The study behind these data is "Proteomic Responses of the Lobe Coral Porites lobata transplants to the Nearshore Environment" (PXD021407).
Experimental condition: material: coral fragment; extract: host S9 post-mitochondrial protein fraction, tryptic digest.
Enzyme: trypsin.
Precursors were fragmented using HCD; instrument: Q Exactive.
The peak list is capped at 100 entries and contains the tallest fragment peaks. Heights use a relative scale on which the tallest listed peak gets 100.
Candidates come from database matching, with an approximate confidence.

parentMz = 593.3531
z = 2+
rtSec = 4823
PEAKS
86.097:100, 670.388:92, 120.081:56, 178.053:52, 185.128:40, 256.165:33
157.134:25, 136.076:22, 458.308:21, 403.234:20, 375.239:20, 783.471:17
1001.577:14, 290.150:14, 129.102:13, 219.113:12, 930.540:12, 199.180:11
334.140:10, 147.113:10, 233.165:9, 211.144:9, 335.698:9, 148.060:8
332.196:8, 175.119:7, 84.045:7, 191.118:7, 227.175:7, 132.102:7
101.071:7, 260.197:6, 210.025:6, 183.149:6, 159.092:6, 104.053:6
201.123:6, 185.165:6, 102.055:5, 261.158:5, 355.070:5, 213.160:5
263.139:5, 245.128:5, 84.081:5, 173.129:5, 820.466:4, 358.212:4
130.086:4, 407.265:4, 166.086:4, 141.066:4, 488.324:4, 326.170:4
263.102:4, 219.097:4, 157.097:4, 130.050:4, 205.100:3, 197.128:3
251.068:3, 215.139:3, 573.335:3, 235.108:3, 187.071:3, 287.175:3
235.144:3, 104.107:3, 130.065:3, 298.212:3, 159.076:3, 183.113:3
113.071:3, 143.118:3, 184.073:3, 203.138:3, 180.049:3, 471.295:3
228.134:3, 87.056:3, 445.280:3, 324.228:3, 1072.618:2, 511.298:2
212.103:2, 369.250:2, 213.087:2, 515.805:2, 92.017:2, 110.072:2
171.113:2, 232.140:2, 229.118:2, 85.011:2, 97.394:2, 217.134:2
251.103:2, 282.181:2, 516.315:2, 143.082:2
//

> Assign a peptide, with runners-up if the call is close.
LAAFIPDLLGR
Conf.: 0.99

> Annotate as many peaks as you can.
- immonium L/I, 86.097
- immonium F, 120.081
- AA internal, 143.082
- LG-28 internal, 143.118
- a2, 157.134
- LG internal, 171.113
- y1, 175.119
- IP-28 internal, 183.149
- b2, 185.128
- AF-28 internal, 191.118
- LL-28 internal, 199.180
- DL-28 internal, 201.123
- IP internal, 211.144
- PD internal, 213.087
- AF internal, 219.113
- LL internal, 227.175
- DL internal, 229.118
- y2, 232.140
- FI-28 internal, 233.165
- b3, 256.165
- FI internal, 261.158
- AAF internal, 290.150
- IPD internal, 326.170
- AFI internal, 332.196
- y6(2+), 335.698
- FIP internal, 358.212
- a4, 375.239
- b4, 403.234
- y4, 458.308
- a5, 488.324
- b5, 516.315
- y5, 573.335
- y6, 670.388
- y7, 783.471
- y8, 930.540
- y9, 1001.577
- y10, 1072.618

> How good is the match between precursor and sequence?
Calc. m/z 593.3531, error -0.1 ppm.